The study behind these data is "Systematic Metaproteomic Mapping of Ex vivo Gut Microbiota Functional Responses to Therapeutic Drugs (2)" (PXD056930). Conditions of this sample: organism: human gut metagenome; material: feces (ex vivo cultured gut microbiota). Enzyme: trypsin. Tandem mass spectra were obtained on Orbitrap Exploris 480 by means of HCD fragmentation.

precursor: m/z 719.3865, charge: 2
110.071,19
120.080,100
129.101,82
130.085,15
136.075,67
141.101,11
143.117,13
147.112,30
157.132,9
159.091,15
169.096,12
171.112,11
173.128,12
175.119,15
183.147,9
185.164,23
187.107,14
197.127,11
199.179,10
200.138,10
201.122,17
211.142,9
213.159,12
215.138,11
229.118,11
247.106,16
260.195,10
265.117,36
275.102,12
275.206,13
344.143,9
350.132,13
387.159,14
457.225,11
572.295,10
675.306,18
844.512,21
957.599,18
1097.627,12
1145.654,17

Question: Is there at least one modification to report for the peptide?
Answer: No, none.

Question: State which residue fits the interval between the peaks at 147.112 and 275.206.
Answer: A residue mass of 128.095, that of lysine (K), matches the observed gap of 128.094.

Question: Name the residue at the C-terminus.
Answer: Lysine, symbol K.

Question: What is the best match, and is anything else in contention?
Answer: EYGMIDEVLIKK
Estimated confidence: firm
Other contenders: none close

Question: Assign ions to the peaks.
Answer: 129.101 is y1-H2O, 136.075 is immonium Y, 265.117 is a2, 147.112 is y1, 844.512 is y7, 957.599 is y8, 1145.654 is y10, 130.085 is y1-NH3, 275.206 is y2, 350.132 is b3, 275.102 is b2-H2O, 457.225 is internal IDEV, 344.143 is internal DEV

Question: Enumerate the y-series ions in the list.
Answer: y1, y2, y7, y8 and y10.

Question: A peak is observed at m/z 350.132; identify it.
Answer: You are looking at b3 at m/z 350.132, which corresponds to the first 3 residues (EYG), charge 1+.